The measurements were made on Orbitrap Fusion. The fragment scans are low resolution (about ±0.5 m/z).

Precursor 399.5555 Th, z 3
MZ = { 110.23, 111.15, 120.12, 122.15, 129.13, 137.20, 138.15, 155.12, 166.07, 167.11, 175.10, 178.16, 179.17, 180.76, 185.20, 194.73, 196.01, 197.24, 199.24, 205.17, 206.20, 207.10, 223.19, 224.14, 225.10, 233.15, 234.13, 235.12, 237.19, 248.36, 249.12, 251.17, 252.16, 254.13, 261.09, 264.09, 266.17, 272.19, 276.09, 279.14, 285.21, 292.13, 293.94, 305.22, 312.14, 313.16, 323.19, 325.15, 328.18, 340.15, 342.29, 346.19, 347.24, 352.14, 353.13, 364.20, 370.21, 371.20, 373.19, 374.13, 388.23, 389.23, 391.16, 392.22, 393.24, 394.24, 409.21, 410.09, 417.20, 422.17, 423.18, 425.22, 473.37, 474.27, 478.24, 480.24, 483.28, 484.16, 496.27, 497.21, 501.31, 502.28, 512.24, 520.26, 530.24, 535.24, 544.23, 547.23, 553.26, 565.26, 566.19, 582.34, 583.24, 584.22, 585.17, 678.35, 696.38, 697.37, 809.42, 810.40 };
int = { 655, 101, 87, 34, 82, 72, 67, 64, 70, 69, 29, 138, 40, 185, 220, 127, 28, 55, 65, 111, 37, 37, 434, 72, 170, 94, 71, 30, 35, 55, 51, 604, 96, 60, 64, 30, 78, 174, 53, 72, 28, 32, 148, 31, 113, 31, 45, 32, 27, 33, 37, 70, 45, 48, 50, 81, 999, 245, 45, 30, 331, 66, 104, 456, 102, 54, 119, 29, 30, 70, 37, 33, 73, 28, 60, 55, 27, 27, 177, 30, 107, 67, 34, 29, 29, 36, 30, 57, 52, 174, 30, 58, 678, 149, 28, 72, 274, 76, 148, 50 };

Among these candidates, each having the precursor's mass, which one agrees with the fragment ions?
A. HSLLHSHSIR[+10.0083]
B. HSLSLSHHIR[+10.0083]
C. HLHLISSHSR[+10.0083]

C (HLHLISSHSR[+10.0083]). Matches among the b and y ions: 5 for A, 5 for B and 17 for C.

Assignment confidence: 99%
Fragment matches: immonium H at 110.23, y1 at 185.20, b3++ at 194.73, y3++ at 205.17, a2 at 223.19, b2-H2O or y6+++ at 233.15, b2 at 251.17, y2-H2O at 254.13, y2 at 272.19, b3-H2O at 370.21, b3-H2O isotope at 371.20, b3 at 388.23, b3 isotope at 389.23, y3-H2O at 391.16, y3-NH3 at 392.22, y3-NH3 isotope at 393.24, y3 at 409.21, y3 isotope at 410.09, y4-H2O at 478.24, b4-H2O at 483.28, y4 at 496.27, y4 isotope at 497.21, b4 at 501.31, y5-H2O at 565.26, y5-H2O isotope at 566.19, y5 at 583.24, y5 isotope at 584.22, y6 at 696.38, y6 isotope at 697.37, y7 at 809.42, y7 isotope at 810.40